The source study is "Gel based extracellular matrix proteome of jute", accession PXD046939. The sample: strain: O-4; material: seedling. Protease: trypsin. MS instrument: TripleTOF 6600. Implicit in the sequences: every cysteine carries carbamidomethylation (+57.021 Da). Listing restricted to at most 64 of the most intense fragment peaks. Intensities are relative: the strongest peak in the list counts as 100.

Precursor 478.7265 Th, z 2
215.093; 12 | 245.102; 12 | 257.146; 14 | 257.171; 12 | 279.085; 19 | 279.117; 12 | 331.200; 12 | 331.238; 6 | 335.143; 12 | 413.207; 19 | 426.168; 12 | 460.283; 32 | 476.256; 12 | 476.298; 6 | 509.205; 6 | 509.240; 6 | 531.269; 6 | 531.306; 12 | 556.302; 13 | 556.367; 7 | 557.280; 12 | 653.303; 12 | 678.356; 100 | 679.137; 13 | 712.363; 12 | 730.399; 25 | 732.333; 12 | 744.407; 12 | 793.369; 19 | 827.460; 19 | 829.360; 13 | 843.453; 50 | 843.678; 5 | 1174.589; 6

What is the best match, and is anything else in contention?
#1 YDFAEGVR | 99%

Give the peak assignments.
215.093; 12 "n/a" | 245.102; 12 "n/a" | 257.146; 14 "y5-H2O++" | 257.171; 12 "y2-NH3" | 279.085; 19 "n/a" | 279.117; 12 "n/a" | 331.200; 12 "y3" | 331.238; 6 "n/a" | 335.143; 12 "n/a" | 413.207; 19 "n/a" | 426.168; 12 "b3" | 460.283; 32 "n/a" | 476.256; 12 "n/a" | 476.298; 6 "n/a" | 509.205; 6 "n/a" | 509.240; 6 "n/a" | 531.269; 6 "n/a" | 531.306; 12 "y5" | 556.302; 13 "n/a" | 556.367; 7 "n/a" | 557.280; 12 "n/a" | 653.303; 12 "n/a" | 678.356; 100 "y6" | 679.137; 13 "n/a" | 712.363; 12 "n/a" | 730.399; 25 "n/a" | 732.333; 12 "n/a" | 744.407; 12 "n/a" | 793.369; 19 "y7" | 827.460; 19 "n/a" | 829.360; 13 "n/a" | 843.453; 50 "n/a" | 843.678; 5 "n/a" | 1174.589; 6 "n/a"